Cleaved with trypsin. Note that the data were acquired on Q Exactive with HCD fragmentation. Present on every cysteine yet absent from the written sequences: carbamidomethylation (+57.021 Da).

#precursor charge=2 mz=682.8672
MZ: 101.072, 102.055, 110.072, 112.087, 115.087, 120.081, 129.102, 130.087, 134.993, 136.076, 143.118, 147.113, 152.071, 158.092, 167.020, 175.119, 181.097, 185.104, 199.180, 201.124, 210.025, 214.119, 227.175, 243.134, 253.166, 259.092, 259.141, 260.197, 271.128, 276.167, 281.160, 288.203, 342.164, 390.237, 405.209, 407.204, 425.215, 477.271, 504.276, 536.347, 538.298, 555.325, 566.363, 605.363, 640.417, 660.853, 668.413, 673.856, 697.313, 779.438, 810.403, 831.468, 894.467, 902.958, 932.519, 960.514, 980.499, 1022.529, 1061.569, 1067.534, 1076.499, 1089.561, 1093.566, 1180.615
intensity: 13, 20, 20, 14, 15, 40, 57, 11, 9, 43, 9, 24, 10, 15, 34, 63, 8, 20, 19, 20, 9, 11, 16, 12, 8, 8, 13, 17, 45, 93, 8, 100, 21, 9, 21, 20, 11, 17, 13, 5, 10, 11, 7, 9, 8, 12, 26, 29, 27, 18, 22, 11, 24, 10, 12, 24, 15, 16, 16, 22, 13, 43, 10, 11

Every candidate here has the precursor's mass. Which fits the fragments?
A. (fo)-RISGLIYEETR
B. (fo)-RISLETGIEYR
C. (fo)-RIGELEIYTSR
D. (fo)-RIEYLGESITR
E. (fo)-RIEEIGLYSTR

A. Matching the b and y ions to the spectrum gives 14 for A, 5 for B, 4 for C, 6 for D and 6 for E.

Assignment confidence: fairly confident, 90%
Peak identities: 175.119 -> y1 +R, 276.167 -> y2 +T, 405.209 -> y3 +E, 697.313 -> y5 +YE, 810.403 -> y6 +I, 980.499 -> y8 +GL, 1067.534 -> y9 +S, 1180.615 -> y10 +I, 185.104 -> b1 +(fo)-R, 555.325 -> b5, 668.413 -> b6 +I, 831.468 -> b7 +Y, 960.514 -> b8 +E, 1089.561 -> b9 +E, 158.092 -> y1-NH3, 259.141 -> y2-NH3, 281.160 -> b2-NH3, 425.215 -> b4-NH3, 538.298 -> b5-NH3, 640.417 -> a6, 932.519 -> a8, 1061.569 -> a9, 673.856 -> prec-H2O^2+, 199.180 -> int. LI-CO, 201.124 -> int. IS, 227.175 -> int. LI, 259.092 -> int. EE, 390.237 -> int. LIY, 102.055 -> immonium E, 112.087 -> immonium R-NH3, 136.076 -> immonium Y